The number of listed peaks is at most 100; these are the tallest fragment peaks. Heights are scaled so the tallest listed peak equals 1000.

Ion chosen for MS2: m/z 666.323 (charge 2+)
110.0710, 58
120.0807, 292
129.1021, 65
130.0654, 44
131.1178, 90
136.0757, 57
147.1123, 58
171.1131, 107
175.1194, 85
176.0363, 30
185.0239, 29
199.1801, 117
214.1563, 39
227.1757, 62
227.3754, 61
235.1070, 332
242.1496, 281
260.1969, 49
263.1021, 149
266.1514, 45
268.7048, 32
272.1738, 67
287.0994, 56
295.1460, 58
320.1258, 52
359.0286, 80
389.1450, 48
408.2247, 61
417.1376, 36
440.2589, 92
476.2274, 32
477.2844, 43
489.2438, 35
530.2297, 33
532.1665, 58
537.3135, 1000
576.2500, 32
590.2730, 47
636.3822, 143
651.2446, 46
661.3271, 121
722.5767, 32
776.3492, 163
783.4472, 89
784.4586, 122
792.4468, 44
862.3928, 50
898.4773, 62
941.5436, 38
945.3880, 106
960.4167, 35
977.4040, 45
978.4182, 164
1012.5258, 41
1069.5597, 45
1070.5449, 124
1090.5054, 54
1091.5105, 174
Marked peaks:
- 537.3135: y5
- 235.1070: a2
- 120.0807: imm(F)
- 263.1021: b2
- 636.3822: y6
- 440.2589: y4
- 783.4472: y7
- 175.1194: y1
- 272.1738: y2
- 898.4773: y8
- 532.1665: b5-NH3
- 287.0994: internal GND
- 320.1258: b3
- 266.1514: internal PPA
- 1069.5597: y10
- 1012.5258: y9
- 417.1376: b4-NH3
Rank 1: DFGNDFVPPAPR
Reliability: 99%
Molecular formula: C61H86N16O18
Monoisotopic mass: 1330.6306 Da
Share of listed intensity explained: 47%
Bonds covered: 9 of 11
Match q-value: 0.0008
Source protein: Reticulon-4 (RTN4, Q9NQC3)
Protein positions: 80-91

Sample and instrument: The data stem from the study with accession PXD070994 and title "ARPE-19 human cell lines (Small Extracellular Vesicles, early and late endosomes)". The sample comes from Homo sapiens. Sample details: strain: ARPE-19; material: late endosomes; genotype: wild type. Cleavage enzyme: trypsin. The mass spectrometer used for acquisition was Q Exactive HF.